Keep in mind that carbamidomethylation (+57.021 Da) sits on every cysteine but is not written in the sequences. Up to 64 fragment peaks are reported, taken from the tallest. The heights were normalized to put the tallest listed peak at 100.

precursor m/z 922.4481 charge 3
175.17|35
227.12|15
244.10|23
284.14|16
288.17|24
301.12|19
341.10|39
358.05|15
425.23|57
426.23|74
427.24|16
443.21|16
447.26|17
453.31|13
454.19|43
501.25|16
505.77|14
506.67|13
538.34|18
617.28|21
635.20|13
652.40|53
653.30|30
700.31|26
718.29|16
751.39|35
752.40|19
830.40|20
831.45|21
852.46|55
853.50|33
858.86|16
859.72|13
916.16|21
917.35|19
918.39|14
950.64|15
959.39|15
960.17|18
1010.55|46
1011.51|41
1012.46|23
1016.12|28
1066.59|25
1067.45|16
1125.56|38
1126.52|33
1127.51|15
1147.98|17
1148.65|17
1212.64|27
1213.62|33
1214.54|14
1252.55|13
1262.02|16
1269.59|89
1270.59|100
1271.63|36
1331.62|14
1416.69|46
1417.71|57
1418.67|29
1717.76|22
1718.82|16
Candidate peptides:
1. QDGGLYTLSLGN[Deamidated]EFGSDSATVNIHIR, likely, 65%
2. QDGGLYTLSLGNEFGSDSATVN[Deamidated]IHIR, unlikely, 5%
These differ only in where the modification sits.
Observed mass: 2764.322 Da
Peak labels, taking the likeliest candidate:
m/z 175.17: y1
m/z 288.17: y2
m/z 425.23: y3
m/z 538.34: y4
m/z 652.40: y5
m/z 751.39: y6
m/z 852.46: y7
m/z 1010.55: y9
m/z 505.77: y9++
m/z 1125.56: y10
m/z 1212.64: y11
m/z 1269.59: y12
m/z 1416.69: y13
m/z 1717.76: y16
m/z 916.16: y17++
m/z 959.39: y18++
m/z 1016.12: y19++
m/z 1066.59: y20++
m/z 1147.98: y21++
m/z 1262.02: y24++
m/z 244.10: b2
m/z 301.12: b3
m/z 358.05: b4
m/z 950.64: y18-H2O++
m/z 284.14: b3-NH3
m/z 341.10: b4-NH3
m/z 454.19: b5-NH3
m/z 617.28: b6-NH3
m/z 718.29: b7-NH3
m/z 830.40: b8-H2O
m/z 1331.62: b13-H2O
m/z 443.21: a5
m/z 700.31: y13-NH3++ or y13-H2O++
m/z 1252.55: y12-NH3 or y24-H2O++
m/z 653.30: y5 13C
m/z 752.40: y6 13C
m/z 853.50: y7 13C
m/z 1126.52: y10 13C
m/z 1718.82: y16 13C

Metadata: Sample origin: Homo sapiens. Recorded for this sample: material: skeletal muscle biopsy; clinical group: healthy (no neuromuscular disorder); extract: whole tissue protein lysate, tryptic digest. Proteins were digested with trypsin. Fragmentation by HCD; spectra measured on Orbitrap Fusion Lumos. Fragment masses are of low resolution, good to about 0.5 m/z.